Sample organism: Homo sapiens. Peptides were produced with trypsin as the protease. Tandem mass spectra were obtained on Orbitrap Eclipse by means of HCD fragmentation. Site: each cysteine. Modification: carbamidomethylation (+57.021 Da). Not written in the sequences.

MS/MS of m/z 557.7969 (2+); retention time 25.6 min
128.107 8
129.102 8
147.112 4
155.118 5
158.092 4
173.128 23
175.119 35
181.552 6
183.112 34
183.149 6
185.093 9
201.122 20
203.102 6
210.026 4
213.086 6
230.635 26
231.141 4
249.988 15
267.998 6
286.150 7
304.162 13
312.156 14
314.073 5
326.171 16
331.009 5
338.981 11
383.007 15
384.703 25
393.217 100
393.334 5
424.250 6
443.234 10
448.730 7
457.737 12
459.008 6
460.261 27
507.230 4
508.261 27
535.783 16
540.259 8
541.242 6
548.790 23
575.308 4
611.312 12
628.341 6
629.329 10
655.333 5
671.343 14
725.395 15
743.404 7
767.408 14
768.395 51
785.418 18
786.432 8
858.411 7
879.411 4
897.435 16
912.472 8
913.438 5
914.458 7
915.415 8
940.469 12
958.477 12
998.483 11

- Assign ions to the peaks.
  158.092 → y_1-NH3
173.128 → a_2
175.119 → y_1
183.112 → b_2-H2O
201.122 → b_2
286.150 → y_2-H2O
304.162 → y_2
312.156 → b_3-H2O
326.171 → int PLD
384.703 → y_6-NH3++
393.217 → y_6++
443.234 → y_3-NH3
448.730 → y_7-H2O++
457.737 → y_7++
460.261 → y_3
508.261 → y_8++
548.790 → precursor-H2O++
611.312 → int PLDRE
655.333 → b_6
671.343 → y_5-NH3
767.408 → y_6-H2O
768.395 → y_6-NH3
785.418 → y_6
897.435 → y_7-NH3
912.472 → a_8
914.458 → y_7
940.469 → b_8
998.483 → y_8-NH3

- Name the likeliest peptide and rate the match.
  VTEPLDRER [high, 99%]